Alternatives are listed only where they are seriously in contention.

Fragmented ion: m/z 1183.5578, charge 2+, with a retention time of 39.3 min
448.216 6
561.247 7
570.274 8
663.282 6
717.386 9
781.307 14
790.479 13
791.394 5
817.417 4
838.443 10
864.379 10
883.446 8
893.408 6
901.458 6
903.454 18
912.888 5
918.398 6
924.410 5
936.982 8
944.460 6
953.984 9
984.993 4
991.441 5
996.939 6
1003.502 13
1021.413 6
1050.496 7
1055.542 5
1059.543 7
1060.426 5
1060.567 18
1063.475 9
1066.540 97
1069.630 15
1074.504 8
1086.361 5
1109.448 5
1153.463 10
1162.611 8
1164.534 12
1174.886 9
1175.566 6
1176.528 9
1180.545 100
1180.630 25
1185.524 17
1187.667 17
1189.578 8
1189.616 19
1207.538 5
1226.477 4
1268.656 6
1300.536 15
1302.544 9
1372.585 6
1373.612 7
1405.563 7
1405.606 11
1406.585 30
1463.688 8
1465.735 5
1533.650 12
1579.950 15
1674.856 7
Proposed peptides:
1. GESYEQSPITGGGSIGEGGINTQK, 60%
Observed mass: 2365.101 Da
What each peak is:
717.386: y7
781.307: b7
903.454: y9
991.441: b9
1463.688: b15

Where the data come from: Sample: Arabidopsis thaliana. Sample details: extract: IgG bead affinity purification, in-gel tryptic digest. For digestion, trypsin was used. Acquisition was done on maXis.